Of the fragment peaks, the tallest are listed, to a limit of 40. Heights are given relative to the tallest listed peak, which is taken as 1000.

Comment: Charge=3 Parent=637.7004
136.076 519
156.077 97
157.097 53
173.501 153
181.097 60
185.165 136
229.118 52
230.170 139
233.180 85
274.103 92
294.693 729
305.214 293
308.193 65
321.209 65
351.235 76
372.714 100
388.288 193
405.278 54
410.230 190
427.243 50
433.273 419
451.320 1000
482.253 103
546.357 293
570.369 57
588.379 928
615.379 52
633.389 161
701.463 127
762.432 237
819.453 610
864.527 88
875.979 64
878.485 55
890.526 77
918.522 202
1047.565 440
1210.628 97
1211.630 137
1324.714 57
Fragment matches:
451.320	y1
588.379	y2
294.693	y2^2
701.463	y3
351.235	y3^2
864.527	y4
433.273	b1
546.357	b2
633.389	b3
762.432	b4
819.453	b5
918.522	b6
1047.565	b7
1210.628	b8
570.369	y2-H2O
615.379	b3-H2O
405.278	a1
890.526	a6
157.097	int GV
229.118	int VE
274.103	int SEG
136.076	Y immonium
305.214	whole tag
1211.630	b8+i
Candidate peptides: {"[+304.2071]-QISEGVEYIHK[+304.2071]": "very high, 99%"}
Formula: C74[13C]14H141N17[15N]4O25
Mass error: +1.8 ppm
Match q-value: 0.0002
Order not shown by the fragments: none

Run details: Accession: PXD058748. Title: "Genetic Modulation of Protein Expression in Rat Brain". Organism: Rattus norvegicus. Recorded for this sample: material: whole brain. Enzyme used for proteolysis: trypsin. Fragmentation was carried out by HCD, with Orbitrap Fusion as the instrument.